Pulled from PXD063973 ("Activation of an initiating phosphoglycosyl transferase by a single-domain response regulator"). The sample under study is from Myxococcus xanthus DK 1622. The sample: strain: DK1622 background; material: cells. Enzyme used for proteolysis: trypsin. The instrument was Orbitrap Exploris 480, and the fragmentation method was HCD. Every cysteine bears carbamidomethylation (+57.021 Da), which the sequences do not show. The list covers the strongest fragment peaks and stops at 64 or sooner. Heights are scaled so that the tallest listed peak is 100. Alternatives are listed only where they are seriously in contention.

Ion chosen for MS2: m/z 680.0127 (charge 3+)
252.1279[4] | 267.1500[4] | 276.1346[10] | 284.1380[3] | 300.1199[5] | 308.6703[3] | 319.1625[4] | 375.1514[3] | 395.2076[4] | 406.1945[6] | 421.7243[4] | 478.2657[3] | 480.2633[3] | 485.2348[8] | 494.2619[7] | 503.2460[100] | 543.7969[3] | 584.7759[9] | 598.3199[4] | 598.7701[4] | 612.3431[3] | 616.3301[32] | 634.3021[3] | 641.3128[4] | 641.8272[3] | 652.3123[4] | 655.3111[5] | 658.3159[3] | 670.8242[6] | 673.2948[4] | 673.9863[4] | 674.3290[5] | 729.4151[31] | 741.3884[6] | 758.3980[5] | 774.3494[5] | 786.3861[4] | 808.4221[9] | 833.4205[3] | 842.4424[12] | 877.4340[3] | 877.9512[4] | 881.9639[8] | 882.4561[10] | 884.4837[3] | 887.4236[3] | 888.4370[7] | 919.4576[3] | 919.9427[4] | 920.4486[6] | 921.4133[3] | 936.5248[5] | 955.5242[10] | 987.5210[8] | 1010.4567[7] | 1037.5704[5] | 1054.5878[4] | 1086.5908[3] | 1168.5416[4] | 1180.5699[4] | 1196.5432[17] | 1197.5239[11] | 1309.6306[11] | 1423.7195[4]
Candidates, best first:
#1 AGFFTGAKDDWLLLPSDGK (very high, 99%)
Formula: C95H140N22O28 | Precursor mass error: -2.2 ppm | Intensity explained: 58% | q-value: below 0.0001 | Protein match: Cytosol aminopeptidase N-terminal domain protein (MXAN_4760, Q1D351) | Position in protein: 55-73 | Residues the ladder does not order: A1-F3, T5-A7, K8-D10, D17-K19
Assigned peaks: 252.1279 [y5^2+], 276.1346 [b3], 300.1199 [int. PSD], 308.6703 [y6^2+], 319.1625 [y3], 406.1945 [y4], 485.2348 [y5-18], 503.2460 [y5], 598.3199 [y6-18], 598.7701 [b11^2+], 616.3301 [y6], 634.3021 [b7-18], 652.3123 [b7], 655.3111 [b12^2+], 729.4151 [y7], 808.4221 [y15^2+], 877.4340 [b9-18], 881.9639 [y16^2+], 1010.4567 [b10], 1168.5416 [a11], 1196.5432 [b11], 1309.6306 [b12]